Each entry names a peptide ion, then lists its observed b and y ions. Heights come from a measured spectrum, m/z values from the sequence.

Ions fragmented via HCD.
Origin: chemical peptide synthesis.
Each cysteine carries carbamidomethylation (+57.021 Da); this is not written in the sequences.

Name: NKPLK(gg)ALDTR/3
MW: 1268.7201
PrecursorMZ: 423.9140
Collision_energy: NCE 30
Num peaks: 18
175.119 6 y1
243.145 12 b2
252.642 2 y4 2+
276.167 100 y2
340.198 2 b3
348.214 3 b5 2+
391.194 35 y3
409.230 7 y6 2+
453.282 15 b4
465.772 2 y7 2+
504.278 34 y4
514.298 27 y8 2+
575.315 55 y5
578.346 10 y9 2+
695.420 4 b5
766.457 2 b6
817.453 7 y6
930.537 3 y7

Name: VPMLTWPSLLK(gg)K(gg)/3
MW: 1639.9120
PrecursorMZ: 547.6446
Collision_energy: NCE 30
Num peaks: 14
197.128 17 b2
261.156 48 y1
308.692 9 y3 2+
328.169 6 b3
441.253 12 b4
457.277 28 y6 2+
503.294 100 y2
542.301 30 b5
616.378 96 y3
728.380 57 b6
816.494 38 y5
912.465 21 b8
913.547 29 y6
1025.549 12 b9

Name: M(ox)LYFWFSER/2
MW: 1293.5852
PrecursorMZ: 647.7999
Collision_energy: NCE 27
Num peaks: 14
175.119 8 y1
261.127 56 b2
304.162 3 y2
391.194 15 y3
424.190 56 b3
436.208 1 y6 2+
538.262 35 y4
571.258 6 b4
724.341 57 y5
757.338 3 b5
871.410 93 y6
904.406 1 b6
1034.473 100 y7
1147.557 9 y8

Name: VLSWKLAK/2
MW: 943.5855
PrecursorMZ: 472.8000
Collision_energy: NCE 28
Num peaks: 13
147.113 6 y1
213.160 22 b2
218.150 2 y2
300.192 3 b3
331.234 4 y3
366.724 12 y6 2+
423.266 22 y7 2+
459.329 5 y4
645.408 10 y5
727.450 1 b6
732.440 100 y6
798.487 3 b7
845.524 21 y7

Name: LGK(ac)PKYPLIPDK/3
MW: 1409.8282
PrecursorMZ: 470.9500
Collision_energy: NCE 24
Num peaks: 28
147.113 10 y1
171.113 6 b2
180.100 2 y3 2+
262.140 4 y2
283.687 2 b5 2+
341.218 26 b3
341.710 55 y6 2+
359.193 77 y3
365.218 15 b6 2+
413.745 24 b7 2+
423.242 12 y7 2+
438.271 2 b4
470.287 19 b8 2+
472.277 26 y4
487.289 3 y8 2+
526.829 9 b9 2+
535.816 51 y9 2+
566.366 7 b5
585.361 12 y5
620.869 17 y10 2+
649.379 100 y11 2+
682.413 43 y6
729.429 25 b6
826.482 2 b7
845.477 8 y7
939.566 26 b8
1052.650 2 b9
1070.625 6 y9

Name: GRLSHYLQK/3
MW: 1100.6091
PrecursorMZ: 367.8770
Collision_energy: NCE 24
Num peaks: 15
147.113 22 y1
214.130 3 b2
275.171 10 y2
276.156 55 b5 2+
327.214 2 b3
344.692 9 y5 2+
357.688 65 b6 2+
388.208 1 y6 2+
388.255 27 y3
414.230 51 b7 2+
444.751 2 y7 2+
478.259 31 b8 2+
551.319 100 y4
714.368 12 b6
827.452 13 b7

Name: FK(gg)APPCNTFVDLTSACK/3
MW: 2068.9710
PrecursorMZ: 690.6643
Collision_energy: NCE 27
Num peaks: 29
147.113 11 y1
279.655 7 b4 2+
307.143 18 y2
328.182 9 b5 2+
340.176 3 y6 2+
378.181 10 y3
390.214 17 b2
408.197 5 b6 2+
461.251 29 b3
465.213 30 y4
515.742 40 b8 2+
558.303 14 b4
566.260 42 y5
589.277 9 b9 2+
638.811 7 b10 2+
655.356 10 b5
679.344 32 y6
696.324 8 b11 2+
794.371 100 y7
805.371 14 y14 2+
815.387 24 b6
882.425 5 b15 2+
893.440 93 y8
929.430 9 b7
1030.477 18 b8
1040.508 48 y9
1141.556 11 y10
1177.546 5 b9
1255.599 9 y11

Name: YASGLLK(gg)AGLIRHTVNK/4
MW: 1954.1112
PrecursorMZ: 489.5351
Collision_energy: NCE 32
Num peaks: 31
131.081 5 y2 2+
147.113 15 y1
235.108 31 b2
261.156 30 y2
322.140 3 b3
360.224 6 y3
379.161 3 b4
434.262 4 y7 2+
450.937 4 y11 3+
461.272 5 y4
488.632 15 y12 3+
490.804 7 y8 2+
492.245 9 b5
519.314 41 y9 2+
526.326 8 y13 3+
545.334 5 y14 3+
554.833 100 y10 2+
574.344 14 y15 3+
598.023 4 y16 3+
598.331 6 y5
601.351 3 b11 2+
605.329 6 b6
675.902 63 y11 2+
732.444 49 y12 2+
754.432 5 y6
788.986 10 y13 2+
817.497 13 y14 2+
861.013 5 y15 2+
867.516 3 y7
1037.621 6 y9
1108.659 7 y10

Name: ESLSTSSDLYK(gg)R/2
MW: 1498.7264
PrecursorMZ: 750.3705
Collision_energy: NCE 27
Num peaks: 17
175.119 16 y1
217.082 15 b2
330.166 11 b3
417.198 9 b4
417.257 16 y2
542.275 5 y8 2+
580.320 26 y3
585.791 25 y9 2+
642.333 20 y10 2+
685.849 9 y11 2+
693.404 16 y4
808.431 29 y5
895.463 53 y6
982.495 100 y7
1083.543 69 y8
1170.575 85 y9
1283.659 7 y10

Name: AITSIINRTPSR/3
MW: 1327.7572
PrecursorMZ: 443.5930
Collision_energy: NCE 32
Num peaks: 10
175.119 7 y1
185.128 8 b2
359.204 3 y3
365.701 1 y6 2+
422.243 6 y7 2+
460.251 2 y4
478.785 8 y8 2+
522.301 21 y9 2+
572.825 100 y10 2+
629.367 2 y11 2+

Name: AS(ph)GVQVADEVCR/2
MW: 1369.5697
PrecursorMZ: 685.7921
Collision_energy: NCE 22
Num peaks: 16
175.119 8 y1
239.043 4 b2
335.150 13 y2
395.133 21 b4
434.218 7 y3
488.729 13 y8 2+
523.191 9 b5
563.261 13 y4
622.260 13 b6
678.288 37 y5
693.297 5 b7
749.325 100 y6
808.324 3 b8
848.393 57 y7
976.452 61 y8
1132.542 4 y10

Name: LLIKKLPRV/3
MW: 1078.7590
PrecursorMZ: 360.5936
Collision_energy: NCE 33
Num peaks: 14
118.086 2 y1
186.124 2 y3 2+
227.175 10 b2
274.187 3 y2
306.713 3 y5 2+
370.761 23 y6 2+
371.240 47 y3
427.303 8 y7 2+
483.845 8 y8 2+
484.324 46 y4
596.449 3 b5
612.419 100 y5
740.514 54 y6
853.598 3 y7

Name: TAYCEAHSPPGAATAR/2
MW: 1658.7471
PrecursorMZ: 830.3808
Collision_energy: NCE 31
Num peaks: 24
173.092 6 b2
175.119 4 y1
336.155 5 b3
370.706 3 y8 2+
418.241 3 y4
482.752 4 y10 2+
496.186 2 b4
546.299 3 y6
582.791 3 y12 2+
625.229 4 b5
643.352 11 y7
662.807 8 y13 2+
696.266 5 b6
740.405 100 y8
744.338 9 y14 2+
779.857 2 y15 2+
827.437 50 y9
833.325 13 b7
920.357 20 b8
964.496 34 y10
1035.533 18 y11
1164.576 8 y12
1313.558 2 b13
1324.606 6 y13

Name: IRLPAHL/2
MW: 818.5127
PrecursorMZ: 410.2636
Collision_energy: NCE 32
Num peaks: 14
132.102 3 y1
240.668 1 b4 2+
269.161 14 y2
270.192 5 b2
340.198 2 y3
344.716 11 b6 2+
353.722 14 y6 2+
383.277 6 b3
437.251 3 y4
480.329 1 b4
550.335 3 y5
551.366 100 b5
688.425 7 b6
706.436 3 y6